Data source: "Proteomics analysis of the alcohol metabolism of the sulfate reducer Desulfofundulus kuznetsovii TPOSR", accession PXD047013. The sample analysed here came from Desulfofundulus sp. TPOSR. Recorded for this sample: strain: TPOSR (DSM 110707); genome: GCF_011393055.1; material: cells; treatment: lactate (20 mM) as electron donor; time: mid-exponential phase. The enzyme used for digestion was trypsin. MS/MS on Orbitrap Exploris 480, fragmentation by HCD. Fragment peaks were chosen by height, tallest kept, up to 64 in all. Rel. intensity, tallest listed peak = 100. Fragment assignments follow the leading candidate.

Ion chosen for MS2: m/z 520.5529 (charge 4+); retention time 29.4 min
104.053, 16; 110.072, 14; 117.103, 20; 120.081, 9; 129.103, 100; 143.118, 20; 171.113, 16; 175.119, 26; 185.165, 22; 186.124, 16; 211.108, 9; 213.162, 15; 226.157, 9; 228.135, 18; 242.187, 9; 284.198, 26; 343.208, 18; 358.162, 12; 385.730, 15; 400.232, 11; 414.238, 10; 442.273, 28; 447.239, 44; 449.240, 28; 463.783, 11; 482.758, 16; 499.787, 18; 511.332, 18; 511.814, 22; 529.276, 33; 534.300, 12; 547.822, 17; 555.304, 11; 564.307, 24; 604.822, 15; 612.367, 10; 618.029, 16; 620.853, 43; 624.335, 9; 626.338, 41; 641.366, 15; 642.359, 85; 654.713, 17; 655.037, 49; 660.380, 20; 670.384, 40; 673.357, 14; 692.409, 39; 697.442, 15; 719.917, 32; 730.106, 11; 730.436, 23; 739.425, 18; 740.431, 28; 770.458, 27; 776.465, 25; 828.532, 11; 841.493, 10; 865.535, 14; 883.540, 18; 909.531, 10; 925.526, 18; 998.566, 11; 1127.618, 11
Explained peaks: 642.36 -> y5+ | 620.85 -> y10++ | 670.38 -> y11++ | 529.28 -> y4+ | 719.92 -> y12++ | 442.27 -> y7++ | 740.43 -> b7+ | 770.46 -> y6+ | 175.12 -> y1+ | 776.47 -> y13++ | 564.31 -> y9++ | 185.17 -> internal IV-CO | 883.54 -> y7+ | 499.79 -> y8++ | 228.14 -> b2+ | 186.12 -> internal GK | 618.03 -> y16+++ | 641.37 -> b6+ | 385.73 -> y6++ | 213.16 -> internal IV | 865.54 -> y7-H2O+ | 358.16 -> internal LED | 998.57 -> y8+ | 555.30 -> y9-H2O++ | 400.23 -> y3+ | 1127.62 -> y9+ | 414.24 -> y10+++ | 242.19 -> internal KI | 211.11 -> b2-NH3+ | 624.34 -> b6-NH3+
Proposed sequence: VQDGKIVVLEDLKLEQPR
Probability correct: 0.99
PTMs: none | Formula: C92H159N25O29 | Calculated mass: 2078.1736 Da | Precursor error: +4.3 ppm | Explained intensity: 47% | Bond coverage: 13 of 17 | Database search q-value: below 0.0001 | Source protein: Large ribosomal subunit protein uL4 (rplD, A0A1M6G7V7) | Precursor neutral mass: 2078.182 Da